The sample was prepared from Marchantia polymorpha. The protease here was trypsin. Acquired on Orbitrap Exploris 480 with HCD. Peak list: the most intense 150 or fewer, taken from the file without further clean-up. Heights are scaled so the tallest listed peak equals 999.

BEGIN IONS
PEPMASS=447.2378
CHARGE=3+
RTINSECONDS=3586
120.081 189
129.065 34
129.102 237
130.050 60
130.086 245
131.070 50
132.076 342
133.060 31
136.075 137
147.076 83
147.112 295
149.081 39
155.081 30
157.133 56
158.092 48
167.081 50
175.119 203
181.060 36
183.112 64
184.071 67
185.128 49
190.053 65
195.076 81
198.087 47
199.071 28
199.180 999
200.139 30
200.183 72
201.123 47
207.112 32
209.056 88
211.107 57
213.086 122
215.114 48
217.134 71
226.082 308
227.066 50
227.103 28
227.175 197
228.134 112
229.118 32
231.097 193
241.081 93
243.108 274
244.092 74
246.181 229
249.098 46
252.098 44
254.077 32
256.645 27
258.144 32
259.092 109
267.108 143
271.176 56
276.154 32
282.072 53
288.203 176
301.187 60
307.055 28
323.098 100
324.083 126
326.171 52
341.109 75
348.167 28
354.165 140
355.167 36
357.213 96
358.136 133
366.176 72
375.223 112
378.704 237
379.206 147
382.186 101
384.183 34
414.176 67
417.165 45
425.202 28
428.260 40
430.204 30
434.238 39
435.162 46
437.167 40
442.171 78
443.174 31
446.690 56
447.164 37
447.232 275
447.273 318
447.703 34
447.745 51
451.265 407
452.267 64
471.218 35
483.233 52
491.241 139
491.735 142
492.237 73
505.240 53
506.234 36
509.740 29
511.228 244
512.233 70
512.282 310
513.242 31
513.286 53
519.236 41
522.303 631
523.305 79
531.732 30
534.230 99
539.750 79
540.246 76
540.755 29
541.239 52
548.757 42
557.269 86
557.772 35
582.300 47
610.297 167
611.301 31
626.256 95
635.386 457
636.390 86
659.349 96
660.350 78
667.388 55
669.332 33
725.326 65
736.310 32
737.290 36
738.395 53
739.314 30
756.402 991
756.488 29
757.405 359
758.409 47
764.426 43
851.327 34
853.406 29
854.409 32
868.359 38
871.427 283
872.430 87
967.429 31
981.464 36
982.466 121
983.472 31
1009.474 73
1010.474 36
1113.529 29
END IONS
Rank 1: LLNQDPFHEVK
Certainty: confident
Modified residues: none | Elemental formula: C61H94N16O18 | Calculated monoisotopic mass: 1338.6932 Da | Error: -1.2 ppm | Bond coverage: 8 of 10 | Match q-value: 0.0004 | Species: Marchantia polymorpha | Measured neutral mass: 1338.692 Da | Order not shown by the fragments: N3-Q4
Ions assigned: y1 147.112, y2 246.181, y3 375.223, y4 512.282, y4^2 256.645, y5 659.349, y6 756.402, y6^2 378.704, y7 871.427, y9 1113.529, y9^2 557.269, b2 227.175, y1-H2O 129.102, y1-NH3 130.086, y3-H2O 357.213, y6-H2O 738.395, y7-NH3 854.409, y8-NH3 982.466, y8-H2O^2 491.241, y8-NH3^2 491.735, y9-NH3^2 548.757, b4-H2O 451.265, a2 199.180, int. LN-CO 200.139, int. EV-CO 201.123, int. EV-H2O 211.107, int. DP 213.086, int. NQ-CO 215.114, int. LN 228.134, int. EV 229.118, int. NQ 243.108, int. QD 244.092, int. HE-H2O 249.098, int. HE 267.108, int. HEV-H2O 348.167, int. NQD 358.136, int. HEV 366.176, int. PFH 382.186, int. FHE 414.176, int. LNQD 471.218, int. PFHE 511.228, int. FHEV 513.242, int. PFHEV 610.297, F immonium 120.081, a2 isotope 200.183, y6^2 isotope 379.206, b4-H2O isotope 452.267, y8-NH3^2 isotope 492.237, int. PFHE isotope 512.233, y4 isotope 513.286, y9^2 isotope 557.772, int. PFHEV isotope 611.301, y5 isotope 660.350, y6 isotope 757.405, y6 2nd isotope 758.409, y7 isotope 872.430, y8-NH3 isotope 983.472